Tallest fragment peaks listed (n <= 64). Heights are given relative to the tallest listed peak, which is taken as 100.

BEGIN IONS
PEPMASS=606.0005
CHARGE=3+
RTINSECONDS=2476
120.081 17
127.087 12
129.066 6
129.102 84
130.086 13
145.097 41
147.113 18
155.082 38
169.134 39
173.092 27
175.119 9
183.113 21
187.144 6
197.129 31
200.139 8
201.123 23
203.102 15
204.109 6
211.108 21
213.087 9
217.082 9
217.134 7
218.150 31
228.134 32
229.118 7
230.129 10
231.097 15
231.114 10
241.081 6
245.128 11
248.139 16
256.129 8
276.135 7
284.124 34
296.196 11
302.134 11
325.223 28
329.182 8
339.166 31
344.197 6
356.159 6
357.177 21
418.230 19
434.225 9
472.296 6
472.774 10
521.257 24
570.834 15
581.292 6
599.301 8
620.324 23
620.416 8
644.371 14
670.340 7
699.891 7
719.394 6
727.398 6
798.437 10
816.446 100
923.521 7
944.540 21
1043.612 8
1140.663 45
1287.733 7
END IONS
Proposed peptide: ATEVQFPVKPVVSSEAK
Confidence in the match: 0.99
Next best: none found
Molecular formula: C82H134N20O26
Calculated mass: 1814.9778 Da
Mass error: +1.0 ppm
Protein match: Serine/threonine-protein kinase tousled-like 1 (TLK1, Q9UKI8)
Neutral mass: 1814.980 Da
Fragment assignments: y8 at 816.446 | y1-H2O at 129.102 | y11 at 1140.663 | a2 at 145.097 | int(PV-CO) at 169.134 | b2-H2O at 155.082 | b3-H2O at 284.124 | int(VQ) at 228.134 | y2 at 218.150 | int(EVQ-H2O) at 339.166 | int(PV) at 197.129 | int(PVK) at 325.223 | b2 at 173.092 | y5 at 521.257 | y6 at 620.324 | y2-NH3 at 201.123 | y9 at 944.540 | int(EV-H2O) at 211.108 | int(EVQ) at 357.177 | y1 at 147.113 | immonium F at 120.081 | int(QF-CO) at 248.139 | y11^2 at 570.834 | int(TE-CO) at 203.102 | int(TE) at 231.097 | y12^2 at 644.371 | y1-NH3 at 130.086 | int(PVV) at 296.196 | int(FP) at 245.128 | b3 at 302.134 | y9^2 at 472.774 | y8-H2O at 798.437 | int(SE) at 217.082 | y4 at 434.225 | int(TE-H2O) at 213.087 | int(PVVSSE) at 599.301 | y2-H2O at 200.139 | y3-H2O at 329.182 | y10 at 1043.612 | int(PVKPVV) at 620.416 | y12 at 1287.733 | y13-NH3^2 at 699.891 | int(QF) at 276.135 | int(FP-CO) at 217.134 | int(EV) at 229.118 | y7 at 719.394 | int(FPV) at 344.197

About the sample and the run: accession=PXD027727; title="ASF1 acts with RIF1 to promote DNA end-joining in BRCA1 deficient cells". Material from Homo sapiens was analysed. Experimental condition: strain: HEK293T; material: cells; genotype: overexpression of SFB-tagged ASF1B; treatment: bait: SFB-ASF1B; extract: tandem affinity purification. Digestion of the proteins employed trypsin. Mass spectrometer: Q Exactive HF. Fragmentation method: HCD.